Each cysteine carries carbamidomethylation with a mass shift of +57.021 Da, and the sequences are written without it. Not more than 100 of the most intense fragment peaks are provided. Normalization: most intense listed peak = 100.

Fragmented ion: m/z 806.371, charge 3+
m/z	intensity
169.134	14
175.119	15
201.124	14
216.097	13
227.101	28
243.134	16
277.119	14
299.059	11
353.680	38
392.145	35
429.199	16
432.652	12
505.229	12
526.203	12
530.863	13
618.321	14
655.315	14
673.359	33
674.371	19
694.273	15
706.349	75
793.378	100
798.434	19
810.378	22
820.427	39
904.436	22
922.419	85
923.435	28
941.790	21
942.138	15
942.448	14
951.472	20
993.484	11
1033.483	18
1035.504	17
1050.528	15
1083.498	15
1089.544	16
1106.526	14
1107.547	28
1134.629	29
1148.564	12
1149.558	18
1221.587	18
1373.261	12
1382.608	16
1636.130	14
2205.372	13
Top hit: FEDILSQAEYDALESPSEAFR - very high
Modified residues: none
Formula: C107H157N25O39
Cleavages seen: 13 of 20
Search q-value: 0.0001
Measured neutral mass: 2416.091 Da
Residues the ladder does not order: F1-E2, S6-A8, P16-F20
Interpreted peaks:
793.38  y7
922.42  y8
706.35  y6
353.68  y6(2+)
392.15  b3
904.44  b8
1221.59  y11
1033.48  b9
1035.50  y9
243.13  internal LE
1382.61  b12
175.12  y1
277.12  b2
1106.53  y10
201.12  internal LS
618.32  b5
216.10  internal SQ
505.23  b4
Further peaks fit a co-eluting peptide: LADELHMPSLPEMMFGDNVLR (3+), giving b4 429.20, y6 673.36, b7 810.38, y7 820.43, y8 951.47, b10 1107.55

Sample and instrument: Organism: Cricetulus griseus. The study asks how lowering culture temperature changes the proteome of a monoclonal antibody-producing CHO-K1 cell line. Shake-flask cultures were grown at 37 °C, and after 48 h some flasks were shifted to 31 °C while the others stayed at 37 °C. Cells were sampled for label-free LC-MS/MS proteomics. Cells were lysed in RIPA buffer with sonication, then digested with trypsin by semi-automated SP3. Peptides were separated by nano C18 reversed-phase LC with a 150 min gradient and analysed by Orbitrap DDA (top 20 HCD) in positive mode. Conditions of this sample: strain: CHO-K1 (monoclonal antibody producing); material: cells; medium: SFM-II; treatment: temperature shift to 31 °C. Protease: trypsin. Acquired on Orbitrap Eclipse with HCD.